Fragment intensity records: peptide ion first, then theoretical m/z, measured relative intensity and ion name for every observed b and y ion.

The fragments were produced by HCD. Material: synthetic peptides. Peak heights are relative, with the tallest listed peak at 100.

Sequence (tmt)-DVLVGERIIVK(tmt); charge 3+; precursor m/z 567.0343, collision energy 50
345.197 (100%) = b1
376.276 (70%) = y1
429.310 (6%) = y5 2+
444.266 (86%) = b2
475.344 (56%) = y2
499.795 (17%) = b7 2+
522.342 (2%) = y7 2+
556.337 (8%) = b8 2+
557.350 (90%) = b3
571.877 (2%) = y8 2+
588.428 (28%) = y3
612.879 (3%) = b9 2+
628.419 (9%) = y9 2+
656.418 (35%) = b4
677.953 (7%) = y10 2+
701.512 (13%) = y4
713.440 (23%) = b5
842.482 (13%) = b6

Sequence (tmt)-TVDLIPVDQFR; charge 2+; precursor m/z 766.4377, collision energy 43
175.119 (47%) = y1
322.187 (10%) = y2
331.218 (35%) = b1
430.286 (10%) = b2
450.246 (77%) = y3
545.313 (100%) = b3
565.273 (4%) = y4
658.397 (41%) = b4
664.341 (1%) = y5
761.394 (17%) = y6
771.481 (18%) = b5
874.478 (4%) = y7
987.562 (15%) = y8
1082.630 (1%) = b8
1102.589 (3%) = y9
1201.658 (2%) = y10

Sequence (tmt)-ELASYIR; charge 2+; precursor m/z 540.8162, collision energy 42
175.119 (100%) = y1
288.203 (8%) = y2
359.213 (40%) = b1
451.266 (4%) = y3
472.297 (27%) = b2
538.298 (8%) = y4
543.334 (44%) = b3
609.336 (11%) = y5
630.366 (86%) = b4
722.420 (26%) = y6
793.429 (23%) = b5

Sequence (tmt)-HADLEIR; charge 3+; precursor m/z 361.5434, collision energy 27
175.119 (17%) = y1
184.118 (39%) = b1 2+
219.637 (10%) = b2 2+
265.668 (3%) = y4 2+
277.150 (100%) = b3 2+
288.203 (53%) = y2
333.692 (6%) = b4 2+
367.229 (84%) = b1
398.214 (5%) = b5 2+
417.246 (50%) = y3
438.266 (8%) = b2
530.330 (45%) = y4
553.293 (45%) = b3
645.357 (34%) = y5
666.377 (5%) = b4
716.394 (7%) = y6
795.420 (2%) = b5

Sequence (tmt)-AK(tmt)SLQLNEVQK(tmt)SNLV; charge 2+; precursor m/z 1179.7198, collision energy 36
301.207 (14%) = b1
658.465 (50%) = b2
671.908 (12%) = b8 2+
745.497 (34%) = b3
785.472 (10%) = b10 2+
789.503 (52%) = y5
858.581 (31%) = b4
917.562 (41%) = y6
964.101 (71%) = b11 2+
986.640 (51%) = b5
1007.617 (52%) = b12 2+
1016.630 (28%) = y7
1029.620 (18%) = y14 2+
1064.638 (100%) = b13 2+
1099.724 (24%) = b6
1121.180 (54%) = b14 2+
1213.767 (29%) = b7
1259.716 (18%) = y9
1342.809 (40%) = b8
1372.800 (18%) = y10
1441.878 (21%) = b9
1569.937 (12%) = b10

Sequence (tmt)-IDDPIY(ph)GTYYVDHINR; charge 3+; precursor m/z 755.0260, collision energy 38
175.119 (13%) = y1
270.156 (7%) = y4 2+
289.162 (11%) = y2
327.670 (5%) = y5 2+
343.254 (18%) = b1
377.204 (4%) = y6 2+
402.246 (12%) = y3
458.281 (18%) = b2
458.735 (7%) = y7 2+
539.305 (60%) = y4
573.308 (100%) = b3
619.302 (1%) = y10 2+
654.332 (27%) = y5
670.361 (36%) = b4
753.400 (25%) = y6
783.445 (50%) = b5
916.464 (27%) = y7
1026.475 (6%) = b6
1079.527 (11%) = y8
1083.496 (3%) = b7
1180.575 (3%) = y9
1184.544 (2%) = b8
1237.596 (11%) = y10
1347.607 (2%) = b9
1480.626 (3%) = y11

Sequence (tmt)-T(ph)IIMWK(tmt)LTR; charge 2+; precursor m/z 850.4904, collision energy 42
175.119 (100%) = y1
411.184 (38%) = b1
532.318 (27%) = y6 2+
645.402 (17%) = y8 2+
746.509 (30%) = y4
932.588 (31%) = y5
1063.628 (46%) = y6
1176.712 (49%) = y7
1289.797 (29%) = y8

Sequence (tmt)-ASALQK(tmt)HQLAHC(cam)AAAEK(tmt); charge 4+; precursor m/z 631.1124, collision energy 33
376.276 (33%) = y1
398.917 (4%) = b7 3+
439.734 (10%) = y6 2+
441.603 (28%) = b8 3+
479.298 (25%) = b9 3+
502.977 (46%) = b10 3+
505.318 (42%) = y2
508.263 (35%) = y7 2+
529.342 (16%) = b6 2+
543.782 (5%) = y8 2+
548.663 (64%) = b11 3+
576.355 (68%) = y3
597.872 (25%) = b7 2+
600.324 (9%) = y9 2+
602.007 (71%) = b12 3+
625.686 (96%) = b13 3+
647.393 (74%) = y4
649.365 (66%) = b14 3+
661.901 (34%) = b8 2+
673.044 (27%) = b15 3+
716.058 (13%) = b16 3+
718.430 (100%) = y5
753.961 (79%) = b10 2+
822.491 (25%) = b11 2+
878.460 (43%) = y6
1015.519 (7%) = y7